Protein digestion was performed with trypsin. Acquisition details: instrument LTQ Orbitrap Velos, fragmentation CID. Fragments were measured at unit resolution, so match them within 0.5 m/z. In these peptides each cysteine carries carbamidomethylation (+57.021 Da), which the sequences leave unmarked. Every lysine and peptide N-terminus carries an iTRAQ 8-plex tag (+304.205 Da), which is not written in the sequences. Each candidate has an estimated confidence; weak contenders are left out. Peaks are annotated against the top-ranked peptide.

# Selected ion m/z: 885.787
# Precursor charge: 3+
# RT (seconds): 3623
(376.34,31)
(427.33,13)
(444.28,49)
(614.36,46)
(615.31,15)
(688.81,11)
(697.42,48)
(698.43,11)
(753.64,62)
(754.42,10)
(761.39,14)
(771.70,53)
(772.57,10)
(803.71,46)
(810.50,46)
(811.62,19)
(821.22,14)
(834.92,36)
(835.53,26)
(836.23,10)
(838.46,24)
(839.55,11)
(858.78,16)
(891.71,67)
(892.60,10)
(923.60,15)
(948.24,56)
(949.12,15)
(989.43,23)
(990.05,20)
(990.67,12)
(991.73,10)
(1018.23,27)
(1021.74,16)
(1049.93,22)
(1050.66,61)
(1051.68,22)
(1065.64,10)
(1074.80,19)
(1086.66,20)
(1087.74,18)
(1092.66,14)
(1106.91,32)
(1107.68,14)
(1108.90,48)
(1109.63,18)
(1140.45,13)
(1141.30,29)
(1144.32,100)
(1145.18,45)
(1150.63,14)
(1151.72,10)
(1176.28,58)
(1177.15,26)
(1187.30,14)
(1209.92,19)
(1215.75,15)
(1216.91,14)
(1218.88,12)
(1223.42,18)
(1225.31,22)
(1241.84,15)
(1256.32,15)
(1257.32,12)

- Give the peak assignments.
  444.28,y4+
614.36,y6+
761.39,y7+
1150.63,y10+
803.71,y14++
376.34,b1+
838.46,b5+
753.64,b11++
834.92,b12++
891.71,b13++
948.24,b14++
1021.74,b15++
1106.91,b17++
810.50,a5+
615.31,y6+ 13C
839.55,b5+ 13C
1151.72,y10+ 13C

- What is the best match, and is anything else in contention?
  ASFNNPDRAVEYLLM(ox)GIPGDR
Estimated confidence: 99%